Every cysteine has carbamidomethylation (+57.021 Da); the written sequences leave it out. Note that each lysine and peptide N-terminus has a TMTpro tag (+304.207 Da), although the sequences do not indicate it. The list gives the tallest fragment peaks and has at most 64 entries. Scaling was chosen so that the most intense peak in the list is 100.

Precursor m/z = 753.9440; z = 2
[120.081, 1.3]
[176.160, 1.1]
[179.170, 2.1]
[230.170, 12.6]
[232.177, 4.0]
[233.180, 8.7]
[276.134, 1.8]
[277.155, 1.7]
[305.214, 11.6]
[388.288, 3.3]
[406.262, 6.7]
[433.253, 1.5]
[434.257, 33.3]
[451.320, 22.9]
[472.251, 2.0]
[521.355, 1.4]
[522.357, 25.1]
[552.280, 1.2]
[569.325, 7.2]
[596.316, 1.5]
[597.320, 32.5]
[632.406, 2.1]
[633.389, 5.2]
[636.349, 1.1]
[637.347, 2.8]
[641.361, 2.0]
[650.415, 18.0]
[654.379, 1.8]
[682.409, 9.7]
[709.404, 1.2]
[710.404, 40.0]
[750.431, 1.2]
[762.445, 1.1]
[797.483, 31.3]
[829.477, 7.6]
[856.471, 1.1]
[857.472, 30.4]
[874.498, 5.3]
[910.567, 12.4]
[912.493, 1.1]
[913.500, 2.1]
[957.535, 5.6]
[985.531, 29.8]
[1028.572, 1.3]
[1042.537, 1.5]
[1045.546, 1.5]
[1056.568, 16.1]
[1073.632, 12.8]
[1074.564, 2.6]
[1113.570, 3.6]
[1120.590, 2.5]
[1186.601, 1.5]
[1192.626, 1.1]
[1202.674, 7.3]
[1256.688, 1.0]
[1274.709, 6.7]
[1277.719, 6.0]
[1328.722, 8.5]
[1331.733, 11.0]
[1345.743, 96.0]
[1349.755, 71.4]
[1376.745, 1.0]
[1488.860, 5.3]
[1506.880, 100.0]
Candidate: EYLFQAK - almost certain
Mods: only the fixed ones
Mass error: -0.3 ppm
Intensity explained: 62%
Cleavages seen: 6 of 6
Observed mass: 1505.873 Da
Order not shown by the fragments: none
Interpreted peaks:
mz,ion
120.081,imm. F
276.134,internal FQ
277.155,internal YL
305.214,cleaved tag
406.262,a1
434.257,b1
451.320,y1
522.357,y2
552.280,internal YLFQ
569.325,a2
597.320,b2
632.406,y3-H2O
633.389,y3-NH3
650.415,y3
682.409,a3
710.404,b3
797.483,y4
829.477,a4
857.472,b4
910.567,y5
957.535,a5
985.531,b5
1028.572,a6
1056.568,b6
1073.632,y6
1506.880,parent

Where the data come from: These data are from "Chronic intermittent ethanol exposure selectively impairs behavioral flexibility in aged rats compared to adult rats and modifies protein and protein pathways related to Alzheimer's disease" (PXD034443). Sample origin: Rattus norvegicus. Recorded for this sample: material: hippocampus; time: aged (70 weeks old at start); tmt mix: ethanol gavage and water gavage rats; fraction: 11. Cleavage enzyme: trypsin. The instrument in this experiment was Q Exactive HF.